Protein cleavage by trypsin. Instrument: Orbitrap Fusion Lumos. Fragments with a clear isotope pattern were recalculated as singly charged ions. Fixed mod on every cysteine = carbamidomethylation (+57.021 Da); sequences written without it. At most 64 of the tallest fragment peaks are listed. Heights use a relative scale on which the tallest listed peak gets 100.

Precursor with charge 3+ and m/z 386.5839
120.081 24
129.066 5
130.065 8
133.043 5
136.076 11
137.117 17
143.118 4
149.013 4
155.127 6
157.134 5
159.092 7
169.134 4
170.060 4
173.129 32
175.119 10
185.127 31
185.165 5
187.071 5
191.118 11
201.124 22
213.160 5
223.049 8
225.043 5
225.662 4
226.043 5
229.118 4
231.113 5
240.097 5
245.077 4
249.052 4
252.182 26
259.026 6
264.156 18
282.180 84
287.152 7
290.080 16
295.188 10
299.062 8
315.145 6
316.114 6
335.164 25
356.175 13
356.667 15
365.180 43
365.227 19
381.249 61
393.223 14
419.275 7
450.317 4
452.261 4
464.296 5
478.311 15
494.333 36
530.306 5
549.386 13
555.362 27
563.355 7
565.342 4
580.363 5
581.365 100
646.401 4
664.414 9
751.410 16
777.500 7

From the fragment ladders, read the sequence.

The precursor has m/z 386.5839 and charge 3+, which gives a neutral mass of 1156.730 Da.

y series | from C-terminus | start H2O + H+ (19.018):
y1 185.127: +166.109 = R(+10.01)
y2 282.180: +97.053 = P
y3 381.249: +99.069 = V
y4 494.333: +113.084 = L/I
y5 581.365: +87.032 = S
Intact peptide (MH+) less the final y ion: 576.37 = residues left unassigned

From the N-terminus, the b series, with one proton (1.007) as its origin:
b ion 365.227: +364.220 = residues left unassigned
b ion 478.311: +113.084 = L/I
b ion 664.414: +186.103 = a gap that fits S + V (order open)
b ion 777.500: +113.086 = L/I
Step from the final b ion to the whole peptide (MH+ - H2O): 362.23 = residues left unassigned

Across the two ladders, b 478.311 to the complement of y 581.365: 99.07 = V

Result: [364.220 Da]LVSLVPR[Label:13C(6)15N(4)], incomplete where a mass is shown. L = Leu or Ile.

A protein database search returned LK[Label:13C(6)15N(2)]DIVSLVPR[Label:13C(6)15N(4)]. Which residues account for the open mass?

364.220 = LK[Label:13C(6)15N(2)]D (calculated 364.220)
The peptide's calculated mass is 1156.730 Da.

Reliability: 99%
Fragment assignments:
173.129,internal SL-28
185.127,y1
185.165,internal IV-28
201.124,internal SL
213.160,internal IV
229.118,internal DI
282.180,y2
365.227,b3
381.249,y3
450.317,a4
464.296,internal K[Label:13C(6)15N(2)]DIV
478.311,b4
494.333,y4
563.355,y5-18
581.365,y5
646.401,b6-18
664.414,b6
777.500,b7